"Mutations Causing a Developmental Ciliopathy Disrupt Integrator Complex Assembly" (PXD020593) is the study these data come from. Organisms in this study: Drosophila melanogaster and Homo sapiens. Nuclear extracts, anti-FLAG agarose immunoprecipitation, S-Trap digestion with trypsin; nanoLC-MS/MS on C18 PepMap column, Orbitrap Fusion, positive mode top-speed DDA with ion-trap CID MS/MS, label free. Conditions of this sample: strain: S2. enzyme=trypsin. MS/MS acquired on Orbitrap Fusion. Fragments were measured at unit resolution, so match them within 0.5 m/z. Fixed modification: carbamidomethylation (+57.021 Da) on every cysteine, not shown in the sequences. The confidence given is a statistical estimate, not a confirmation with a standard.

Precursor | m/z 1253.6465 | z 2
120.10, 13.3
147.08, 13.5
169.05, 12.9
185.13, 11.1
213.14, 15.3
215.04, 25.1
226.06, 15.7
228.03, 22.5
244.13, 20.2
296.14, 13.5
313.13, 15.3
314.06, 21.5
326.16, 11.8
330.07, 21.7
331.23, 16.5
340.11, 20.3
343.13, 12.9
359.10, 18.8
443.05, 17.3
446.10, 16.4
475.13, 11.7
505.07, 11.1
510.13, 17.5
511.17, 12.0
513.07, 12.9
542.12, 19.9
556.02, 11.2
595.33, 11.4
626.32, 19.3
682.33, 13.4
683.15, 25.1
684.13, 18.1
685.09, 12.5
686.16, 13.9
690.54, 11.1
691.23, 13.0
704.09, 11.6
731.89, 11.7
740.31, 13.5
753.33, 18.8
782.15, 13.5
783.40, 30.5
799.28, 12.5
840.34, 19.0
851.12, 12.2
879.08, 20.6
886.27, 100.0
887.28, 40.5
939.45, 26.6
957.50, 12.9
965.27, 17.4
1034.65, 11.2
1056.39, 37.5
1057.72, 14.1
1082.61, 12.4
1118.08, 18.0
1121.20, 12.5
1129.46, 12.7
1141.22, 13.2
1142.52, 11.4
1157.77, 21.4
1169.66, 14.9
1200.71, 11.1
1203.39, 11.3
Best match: VLTLDPNDENIILGIPDDIDPSK - probable
Molecular formula: C110H180N26O40
Monoisotopic mass: 2505.2850 Da
Intensity explained: 29%
Bonds covered: 7 of 22
Fragment matches:
147.08,y1
185.13,a2
213.14,b2
296.14,b3-H2O
314.06,b3
446.10,y4
542.12,b5 or y5-NH3
753.33,b7
840.34,a8
886.27,y8
887.28,y8 13C
1056.39,y10